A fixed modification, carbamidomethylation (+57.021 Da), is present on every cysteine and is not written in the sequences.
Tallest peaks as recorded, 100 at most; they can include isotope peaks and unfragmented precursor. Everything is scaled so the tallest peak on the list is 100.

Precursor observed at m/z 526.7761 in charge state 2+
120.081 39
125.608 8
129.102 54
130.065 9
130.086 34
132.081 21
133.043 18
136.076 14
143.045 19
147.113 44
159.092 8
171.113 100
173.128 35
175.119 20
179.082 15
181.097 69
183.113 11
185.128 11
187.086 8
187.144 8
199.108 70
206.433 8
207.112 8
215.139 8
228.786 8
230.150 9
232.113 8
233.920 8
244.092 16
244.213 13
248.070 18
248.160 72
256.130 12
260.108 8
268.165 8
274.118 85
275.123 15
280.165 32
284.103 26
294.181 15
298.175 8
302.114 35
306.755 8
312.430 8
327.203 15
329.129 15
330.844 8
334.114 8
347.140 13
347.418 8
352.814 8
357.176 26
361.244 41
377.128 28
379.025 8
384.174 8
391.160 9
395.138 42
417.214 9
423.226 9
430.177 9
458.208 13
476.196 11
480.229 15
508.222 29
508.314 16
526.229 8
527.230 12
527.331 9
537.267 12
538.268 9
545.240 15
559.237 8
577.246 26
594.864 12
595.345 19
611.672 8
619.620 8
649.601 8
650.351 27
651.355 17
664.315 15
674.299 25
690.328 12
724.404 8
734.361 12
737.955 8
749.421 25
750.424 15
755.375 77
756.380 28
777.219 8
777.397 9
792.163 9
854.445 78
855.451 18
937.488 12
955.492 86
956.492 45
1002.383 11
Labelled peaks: y1+ +K (147.113), y2+ +T (248.160), y3+ +L (361.244), y4+ +F (508.314), y5+ +S (595.345), y6+ +C (755.375), y7+ +V (854.445), y8+ +T (955.492), b2+ +PT (199.108), b3+ +V (298.175), b4+ +C (458.208), b5+ +S (545.240), y1-H2O+ (129.102), y1-NH3+ (130.086), y2-H2O+ (230.150), y8-H2O+ (937.488), b2-H2O+ (181.097), b3-H2O+ (280.165), b6-H2O+ (674.299), a2+ (171.113), int(LT-CO) (187.144), int(LT) (215.139), int(VC-CO) (232.113), int(CS) (248.070), int(VC) (260.108), int(VCS-H2O) (329.129), int(VCS) (347.140), int(CSF-H2O) (377.128), int(CSF) (395.138), int(CSFL) (508.222), imm F (120.081), imm C(cam) (133.043), y6+ isotope (756.380), y7+ isotope (855.451), y8+ isotope (956.492)
ID: PTVCSFLTK - very high
Molecular formula: C47H77N11O14S
Monoisotopic mass: 1051.5372 Da
Mass error: +0.4 ppm
Share of listed intensity explained: 57%
Backbone bonds with an ion: 8 of 8
Protein: Zinc finger CCCH-type antiviral protein 1-like (ZC3HAV1L, Q96H79)
Residues: 4-12
Taxon: Homo sapiens
Neutral mass: 1051.538 Da

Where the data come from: Sample from Homo sapiens. Conditions of this sample: clinical group: histologically normal; time: fetal; material: ovary; extract: basic reversed-phase peptide fractionation; method: basic reversed-phase fractionation, LTQ Orbitrap Elite; fraction: 24. The method of fragmentation was HCD.